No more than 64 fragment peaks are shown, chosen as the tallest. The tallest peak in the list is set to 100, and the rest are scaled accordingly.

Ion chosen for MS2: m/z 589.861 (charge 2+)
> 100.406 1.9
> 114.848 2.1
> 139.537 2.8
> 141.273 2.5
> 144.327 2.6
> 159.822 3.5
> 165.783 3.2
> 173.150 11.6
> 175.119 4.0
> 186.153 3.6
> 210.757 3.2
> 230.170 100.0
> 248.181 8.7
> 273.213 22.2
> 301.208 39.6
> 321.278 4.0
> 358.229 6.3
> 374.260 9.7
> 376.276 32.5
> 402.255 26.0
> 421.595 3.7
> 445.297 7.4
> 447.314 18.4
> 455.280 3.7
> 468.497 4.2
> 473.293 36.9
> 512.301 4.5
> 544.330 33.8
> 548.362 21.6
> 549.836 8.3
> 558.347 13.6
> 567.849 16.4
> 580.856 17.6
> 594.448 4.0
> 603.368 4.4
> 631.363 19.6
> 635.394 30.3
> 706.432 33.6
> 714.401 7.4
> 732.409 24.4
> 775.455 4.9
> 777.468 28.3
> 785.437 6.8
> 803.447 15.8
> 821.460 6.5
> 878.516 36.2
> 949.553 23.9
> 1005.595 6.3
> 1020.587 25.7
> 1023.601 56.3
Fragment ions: 376.276: y1 +K[+229.1629] | 447.314: y2 +A | 548.362: y3 +T | 635.394: y4 +S | 706.432: y5 +A | 777.468: y6 +A | 878.516: y7 +T | 301.208: b1 +[+229.1629]-A | 402.255: b2 +T | 473.293: b3 +A | 544.330: b4 +A | 631.363: b5 +S | 732.409: b6 +T | 803.447: b7 +A | 455.280: b3-H2O | 714.401: b6-H2O | 785.437: b7-H2O | 273.213: a1 | 374.260: a2 | 445.297: a3 | 603.368: a5 | 775.455: a7 | 580.856: prec-H2O 2+ | 230.170: whole tag
Best candidate: [+229.1629]-ATAASTAK[+229.1629]
ID confidence: almost certain
Mods: a TMT 6/10/11-plex tag on the N-terminus and a TMT 6/10/11-plex tag on K8
Chemical formula: C45[13C]8H93N11[15N]2O16
Share of listed intensity explained: 71%
Protein match: Microtubule associated protein 1S (MAP1S, A0A8I3PYU6)
Measured neutral mass: 1177.707 Da
Residues whose order the peaks leave open: none

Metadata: Species of origin: Canis lupus familiaris. APEX2 biotin-phenol labelling, SP3 digestion with trypsin, TMT10plex labelling, high-pH fractionation into 6 fractions, nanoLC on Orbitrap Fusion Lumos, data-dependent acquisition. Experimental condition: strain: MDCK-II. Proteolytic enzyme: trypsin. MS used: Orbitrap Fusion Lumos.